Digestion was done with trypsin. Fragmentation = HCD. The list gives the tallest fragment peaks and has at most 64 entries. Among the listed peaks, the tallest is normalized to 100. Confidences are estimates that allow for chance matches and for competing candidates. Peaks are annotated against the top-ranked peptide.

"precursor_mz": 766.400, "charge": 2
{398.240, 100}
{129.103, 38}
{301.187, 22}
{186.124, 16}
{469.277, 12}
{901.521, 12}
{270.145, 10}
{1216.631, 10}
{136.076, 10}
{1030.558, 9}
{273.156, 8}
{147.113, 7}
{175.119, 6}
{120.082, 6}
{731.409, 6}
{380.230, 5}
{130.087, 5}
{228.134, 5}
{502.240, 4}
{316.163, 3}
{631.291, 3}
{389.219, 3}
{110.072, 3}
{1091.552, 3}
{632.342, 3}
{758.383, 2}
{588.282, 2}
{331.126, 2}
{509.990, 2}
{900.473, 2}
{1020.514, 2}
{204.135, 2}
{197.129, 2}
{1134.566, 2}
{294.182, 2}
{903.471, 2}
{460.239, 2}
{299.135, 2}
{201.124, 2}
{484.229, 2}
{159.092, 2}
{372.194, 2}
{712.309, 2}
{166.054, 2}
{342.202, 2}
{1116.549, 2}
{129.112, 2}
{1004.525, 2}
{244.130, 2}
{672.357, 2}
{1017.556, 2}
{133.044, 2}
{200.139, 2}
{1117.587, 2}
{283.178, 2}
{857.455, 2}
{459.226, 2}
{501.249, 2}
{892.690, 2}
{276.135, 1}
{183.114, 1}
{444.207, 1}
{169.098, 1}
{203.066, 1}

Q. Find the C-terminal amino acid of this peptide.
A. Lysine (K)

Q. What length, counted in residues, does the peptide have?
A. It has 14 residues.

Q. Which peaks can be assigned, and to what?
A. 147.11 [y1 +K], 204.14 [y2 +G], 301.19 [y3 +P], 398.24 [y4 +P], 469.28 [y5 +A], 632.34 [y6 +Y], 731.41 [y7 +V], 901.52 [y9 +GL], 1030.56 [y10 +E], 1216.63 [y11 +W], 316.16 [b3 +[Carbamyl]-SGK], 502.24 [b4 +W], 631.29 [b5 +E], 1134.57 [b10], 129.10 [y1-H2O], 130.09 [y1-NH3], 186.12 [y2-H2O], 283.18 [y3-H2O], 380.23 [y4-H2O], 299.14 [b3-NH3], 484.23 [b4-H2O], 1116.55 [b10-H2O], 169.10 [internal-AP], 501.25 [internal-GKWE], 136.08 [imm Y], 159.09 [imm W]

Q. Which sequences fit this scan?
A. [Carbamyl]-SGKWEGLVYAPPGK
P(correct): 0.99

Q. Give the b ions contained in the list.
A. b3, b4, b5 and b10.